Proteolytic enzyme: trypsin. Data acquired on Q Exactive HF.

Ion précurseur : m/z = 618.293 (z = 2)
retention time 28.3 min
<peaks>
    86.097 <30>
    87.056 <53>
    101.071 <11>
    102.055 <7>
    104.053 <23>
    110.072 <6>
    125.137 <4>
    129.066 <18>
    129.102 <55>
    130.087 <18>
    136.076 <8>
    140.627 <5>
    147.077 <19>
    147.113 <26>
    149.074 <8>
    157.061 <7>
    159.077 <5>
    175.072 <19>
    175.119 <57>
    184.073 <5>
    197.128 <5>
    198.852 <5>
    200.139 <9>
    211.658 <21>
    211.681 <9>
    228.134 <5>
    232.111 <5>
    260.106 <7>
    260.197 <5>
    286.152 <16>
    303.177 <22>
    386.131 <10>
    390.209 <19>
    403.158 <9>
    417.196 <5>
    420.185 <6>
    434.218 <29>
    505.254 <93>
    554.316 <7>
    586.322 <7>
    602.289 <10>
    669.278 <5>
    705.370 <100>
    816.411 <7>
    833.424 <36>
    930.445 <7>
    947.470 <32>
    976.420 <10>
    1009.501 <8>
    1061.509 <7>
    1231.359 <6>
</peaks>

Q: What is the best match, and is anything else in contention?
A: SSNNQSLAMQR - 0.99

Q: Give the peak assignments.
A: 705.370 y6; 505.254 y4; 175.119 y1; 87.056 imm N; 833.424 y7; 947.470 y8; 86.097 imm L/I; 434.218 y3; 104.053 imm M; 303.177 y2; 147.077 a2; 175.072 b2; 286.152 y2-NH3; 101.071 imm Q; 386.131 b4-NH3; 403.158 b4; 260.106 int MQ; 157.061 b2-H2O; 816.411 y7-NH3; 1061.509 y9; 930.445 y8-NH3; 232.111 int MQ-CO; 417.196 y3-NH3